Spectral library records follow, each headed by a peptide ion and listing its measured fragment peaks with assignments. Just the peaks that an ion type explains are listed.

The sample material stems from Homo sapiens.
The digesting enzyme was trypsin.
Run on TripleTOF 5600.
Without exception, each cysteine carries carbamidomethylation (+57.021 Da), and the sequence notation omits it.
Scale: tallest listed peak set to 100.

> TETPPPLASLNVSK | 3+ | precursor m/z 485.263
#1 203.1020 → 23 "a2"
#2 231.0949 → 23 "b2"
#3 447.2622 → 28 "y4"
#4 513.2970 → 19 "y10^2"
#5 560.3459 → 19 "y5"
#6 561.8287 → 24 "y11^2"
#7 623.2994 → 27 "b6"
#8 630.3409 → 15 "y6-17"
#9 647.3603 → 25 "y6"
#10 718.3716 → 43 "b7-18"
#11 718.4141 → 100 "y7"
#12 831.5015 → 23 "y8"
#13 928.5410 → 20 "y9"
Posterior probability: 0.99

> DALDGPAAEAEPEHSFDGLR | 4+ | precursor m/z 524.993
#1 86.0985 → 47 "Imm-L/I"
#2 110.0714 → 29 "Imm-H"
#3 159.0789 → 26 "a2"
#4 187.0743 → 20 "b2"
#5 270.1094 → 48 "internal DGP"
#6 272.1243 → 17 "internal AAE"
#7 341.1450 → 15 "internal DGPA"
#8 345.2226 → 58 "y3"
#9 416.2136 → 48 "y7^2"
#10 472.2079 → 30 "b5"
#11 529.2655 → 100 "y9^2"
#12 551.2556 → 23 "b6-18"
#13 569.2513 → 17 "b6"
#14 584.7750 → 37 "y10-18^2"
#15 607.3195 → 36 "y5"
#16 622.2779 → 15 "b7-18"
#17 629.2895 → 38 "y11^2"
#18 684.8215 → 20 "y12-18^2"
#19 693.8116 → 35 "y12^2"
#20 694.3429 → 77 "y6"
#21 764.8677 → 20 "y14^2"
#22 960.4711 → 27 "y8"
Posterior probability: 0.99

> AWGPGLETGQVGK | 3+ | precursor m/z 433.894
#1 204.1341 → 25 "y2"
#2 212.1039 → 12 "internal GPG"
#3 230.1295 → 17 "a2"
#4 258.1226 → 20 "b2"
#5 295.1726 → 11 "y6^2"
#6 303.1988 → 14 "y3"
#7 315.1497 → 8 "b3"
#8 325.1879 → 14 "internal GPGL"
#9 397.2093 → 15 "internal PGLE"
#10 414.2426 → 10 "y4-17"
#11 427.8931 → 11 "parent-18^3"
#12 441.2242 → 15 "a5"
#13 469.2126 → 28 "b5"
#14 484.2630 → 8 "y10-18^2"
#15 488.2789 → 39 "y5"
#16 493.2684 → 8 "y10^2"
#17 512.7766 → 30 "y11-18^2"
#18 521.7786 → 7 "y11^2"
#19 582.3100 → 49 "b6"
#20 589.3278 → 100 "y6"
#21 700.3527 → 41 "y7-18"
#22 718.3813 → 22 "y7"
#23 813.4364 → 7 "y8-18"
#24 888.4844 → 9 "y9"
Posterior probability: 0.99

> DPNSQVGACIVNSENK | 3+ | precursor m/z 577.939
#1 86.0979 → 45 "Imm-L/I"
#2 133.0448 → 19 "Imm-C(cam)"
#3 261.1508 → 16 "y2"
#4 477.2382 → 45 "y4"
#5 482.2391 → 23 "y8^2"
#6 524.2082 → 23 "b5-18"
#7 542.2260 → 29 "b5"
#8 574.2551 → 22 "y5-17"
#9 591.2841 → 97 "y5"
#10 641.2767 → 19 "b6"
#11 690.3423 → 100 "y6"
#12 698.3154 → 55 "b7"
#13 741.3580 → 38 "a8"
#14 752.3322 → 16 "b8-17"
#15 769.3591 → 51 "b8"
#16 803.4208 → 50 "y7"
#17 929.3978 → 38 "b9"
#18 963.4739 → 16 "y8"
#19 1042.4772 → 27 "b10"
Posterior probability: 0.98